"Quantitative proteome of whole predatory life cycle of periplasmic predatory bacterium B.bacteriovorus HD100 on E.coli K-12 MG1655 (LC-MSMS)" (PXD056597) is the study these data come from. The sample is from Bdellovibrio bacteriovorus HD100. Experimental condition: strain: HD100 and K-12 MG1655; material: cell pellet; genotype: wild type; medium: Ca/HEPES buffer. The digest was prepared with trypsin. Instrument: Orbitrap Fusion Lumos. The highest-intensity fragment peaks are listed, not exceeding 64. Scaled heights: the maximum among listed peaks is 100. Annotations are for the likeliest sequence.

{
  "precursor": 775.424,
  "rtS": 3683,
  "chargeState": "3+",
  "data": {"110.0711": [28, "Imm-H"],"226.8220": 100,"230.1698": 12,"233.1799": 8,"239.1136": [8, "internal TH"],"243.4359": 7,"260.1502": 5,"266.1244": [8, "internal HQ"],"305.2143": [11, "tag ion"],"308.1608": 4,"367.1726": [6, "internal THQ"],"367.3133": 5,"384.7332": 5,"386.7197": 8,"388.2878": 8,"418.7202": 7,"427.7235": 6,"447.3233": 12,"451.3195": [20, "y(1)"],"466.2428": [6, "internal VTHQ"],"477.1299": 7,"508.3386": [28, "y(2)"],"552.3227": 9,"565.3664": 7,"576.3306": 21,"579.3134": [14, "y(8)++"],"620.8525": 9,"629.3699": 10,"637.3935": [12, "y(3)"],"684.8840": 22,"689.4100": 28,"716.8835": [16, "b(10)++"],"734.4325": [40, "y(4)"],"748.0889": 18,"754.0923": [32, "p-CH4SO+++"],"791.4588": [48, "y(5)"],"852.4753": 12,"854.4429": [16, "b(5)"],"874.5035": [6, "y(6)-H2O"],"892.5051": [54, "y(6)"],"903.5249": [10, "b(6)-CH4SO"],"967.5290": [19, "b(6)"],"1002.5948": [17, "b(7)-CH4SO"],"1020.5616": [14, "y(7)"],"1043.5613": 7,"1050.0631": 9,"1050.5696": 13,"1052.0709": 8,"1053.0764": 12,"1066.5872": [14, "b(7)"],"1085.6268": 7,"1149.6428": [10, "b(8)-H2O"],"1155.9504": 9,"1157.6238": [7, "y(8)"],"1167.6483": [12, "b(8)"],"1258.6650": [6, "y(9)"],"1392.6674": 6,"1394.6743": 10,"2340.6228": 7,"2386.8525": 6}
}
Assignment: (tmtpro)-M(ox)IGMTLVTHQTGPEGK(tmtpro)
Reliability: 75%
Competing matches: (tmtpro)-MIGM(ox)TLVTHQTGPEGK(tmtpro) - 20%
Source protein: Succinate--CoA ligase [ADP-forming] subunit beta (sucC, Q6MGW1); Protein's organism: Bdellovibrio bacteriovorus; Neutral mass: 2323.250 Da